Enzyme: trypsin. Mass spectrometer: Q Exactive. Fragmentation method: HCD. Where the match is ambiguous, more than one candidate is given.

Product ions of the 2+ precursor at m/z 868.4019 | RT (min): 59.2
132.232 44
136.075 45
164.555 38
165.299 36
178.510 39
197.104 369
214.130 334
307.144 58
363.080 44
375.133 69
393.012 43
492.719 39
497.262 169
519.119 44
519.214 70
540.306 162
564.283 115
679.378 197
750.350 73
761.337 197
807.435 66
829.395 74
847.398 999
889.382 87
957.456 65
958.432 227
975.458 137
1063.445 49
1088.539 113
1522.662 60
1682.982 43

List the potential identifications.
GRPWC(triox)LQPADSGLC(cam)K (prob. 90%)

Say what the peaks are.
y8 847.398
b2-NH3 197.104
b2 214.130
y9-NH3 958.432
b6 761.337
b4 497.262
y9 975.458
y5 564.283
y10 1088.539
y8-H2O 829.395
y7 750.350
y9-H2O 957.456
y13 1522.662
y2 307.144

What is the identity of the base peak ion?
The peak at m/z 847.398 is the ion y8, which here means the last 8 residues (PADSGLCK), charge 1+.

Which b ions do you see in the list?
b2, b4 and b6.

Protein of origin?
Tissue factor pathway inhibitor (Tfpi, O54819), residues 221 to 235.